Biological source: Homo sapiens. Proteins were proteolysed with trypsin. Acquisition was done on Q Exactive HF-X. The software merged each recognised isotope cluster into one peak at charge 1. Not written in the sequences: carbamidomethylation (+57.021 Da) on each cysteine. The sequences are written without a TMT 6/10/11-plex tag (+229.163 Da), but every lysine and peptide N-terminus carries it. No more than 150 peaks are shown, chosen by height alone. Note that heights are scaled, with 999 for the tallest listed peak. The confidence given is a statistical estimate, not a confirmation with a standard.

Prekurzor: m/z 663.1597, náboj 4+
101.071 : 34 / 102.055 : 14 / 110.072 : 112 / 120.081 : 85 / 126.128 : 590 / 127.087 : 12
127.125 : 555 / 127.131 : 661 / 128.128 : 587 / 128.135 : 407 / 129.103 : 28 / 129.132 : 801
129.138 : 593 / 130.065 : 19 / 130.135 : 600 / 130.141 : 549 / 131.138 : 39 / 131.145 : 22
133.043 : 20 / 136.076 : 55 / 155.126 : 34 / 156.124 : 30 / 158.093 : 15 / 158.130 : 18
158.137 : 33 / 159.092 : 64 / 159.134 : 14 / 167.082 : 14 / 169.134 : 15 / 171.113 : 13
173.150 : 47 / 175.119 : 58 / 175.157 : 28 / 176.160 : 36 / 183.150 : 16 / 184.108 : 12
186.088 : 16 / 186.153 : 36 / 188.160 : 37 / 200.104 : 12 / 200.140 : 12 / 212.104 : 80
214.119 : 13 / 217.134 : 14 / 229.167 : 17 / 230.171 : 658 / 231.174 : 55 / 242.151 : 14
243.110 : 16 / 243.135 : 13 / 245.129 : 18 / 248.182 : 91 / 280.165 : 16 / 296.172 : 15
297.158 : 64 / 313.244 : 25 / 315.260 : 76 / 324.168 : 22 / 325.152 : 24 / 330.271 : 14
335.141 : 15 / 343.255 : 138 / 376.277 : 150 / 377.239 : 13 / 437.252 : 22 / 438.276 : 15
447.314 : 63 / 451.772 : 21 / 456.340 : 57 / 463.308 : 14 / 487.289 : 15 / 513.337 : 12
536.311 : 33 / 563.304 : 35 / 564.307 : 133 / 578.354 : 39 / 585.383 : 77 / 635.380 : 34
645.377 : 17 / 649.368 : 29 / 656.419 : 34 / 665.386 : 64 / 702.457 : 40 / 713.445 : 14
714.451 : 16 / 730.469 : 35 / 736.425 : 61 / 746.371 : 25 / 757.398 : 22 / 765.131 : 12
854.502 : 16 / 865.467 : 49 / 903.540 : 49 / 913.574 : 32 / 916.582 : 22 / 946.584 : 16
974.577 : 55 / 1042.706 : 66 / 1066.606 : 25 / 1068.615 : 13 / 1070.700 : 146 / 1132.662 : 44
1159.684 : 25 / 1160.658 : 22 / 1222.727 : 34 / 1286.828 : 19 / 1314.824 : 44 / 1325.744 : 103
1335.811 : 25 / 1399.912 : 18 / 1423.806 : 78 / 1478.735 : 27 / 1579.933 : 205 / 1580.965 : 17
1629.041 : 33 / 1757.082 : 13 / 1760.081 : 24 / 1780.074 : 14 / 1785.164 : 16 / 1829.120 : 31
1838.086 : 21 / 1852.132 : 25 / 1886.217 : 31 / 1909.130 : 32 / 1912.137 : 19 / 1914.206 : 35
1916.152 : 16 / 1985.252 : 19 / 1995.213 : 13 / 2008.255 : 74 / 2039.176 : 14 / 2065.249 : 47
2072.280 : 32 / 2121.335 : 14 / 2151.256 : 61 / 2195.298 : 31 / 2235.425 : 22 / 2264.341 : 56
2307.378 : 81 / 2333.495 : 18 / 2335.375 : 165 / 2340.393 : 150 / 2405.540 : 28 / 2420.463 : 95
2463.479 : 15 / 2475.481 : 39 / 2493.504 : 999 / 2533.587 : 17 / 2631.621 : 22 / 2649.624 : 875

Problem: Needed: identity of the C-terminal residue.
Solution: Residue: lysine (K).

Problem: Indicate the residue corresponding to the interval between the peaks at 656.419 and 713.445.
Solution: Taking the difference yields 57.026, in agreement with glycine (G), residue mass 57.021.

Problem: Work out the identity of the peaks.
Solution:
2649.624,prec+
129.132,reporter ion
127.131,reporter ion
230.171,intact tag
130.135,reporter ion
129.138,reporter ion
126.128,reporter ion
128.128,reporter ion
127.125,reporter ion
130.141,reporter ion
128.135,reporter ion
1579.933,y(10)+
376.277,y(1)+
1070.700,b(6)+
343.255,b(1)+
120.081,immonium F
2307.378,y(15)+
585.383,b(3)+
315.260,a(1)+
1042.706,a(6)+
665.386,y(4)+
447.314,y(2)+
736.425,y(5)+
456.340,b(2)+
231.174,intact tag isotope
865.467,y(6)+
2065.249,y(13)+
1314.824,b(8)+
578.354,y(3)+
131.138,reporter ion
1914.206,b(11)+
1222.727,y(7)+
656.419,b(4)+
2072.280,b(13)+
1886.217,a(11)+
1335.811,y(8)+
131.145,reporter ion
1985.252,b(12)+
1286.828,a(8)+
645.377,int. KEAS
1785.164,b(10)+
714.451,b(9)++
102.055,immonium E
713.445,b(5)+

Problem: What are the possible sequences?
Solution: {"LLEAGKPFIKEASMAK": "99%"}

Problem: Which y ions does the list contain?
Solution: y1, y2, y3, y4, y5, y6, y7, y8, y10, y13 and y15.

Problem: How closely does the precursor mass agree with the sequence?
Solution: The error is -0.5 ppm relative to the theoretical m/z of 663.1600.

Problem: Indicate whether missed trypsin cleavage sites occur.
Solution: Missed after K10; count 1.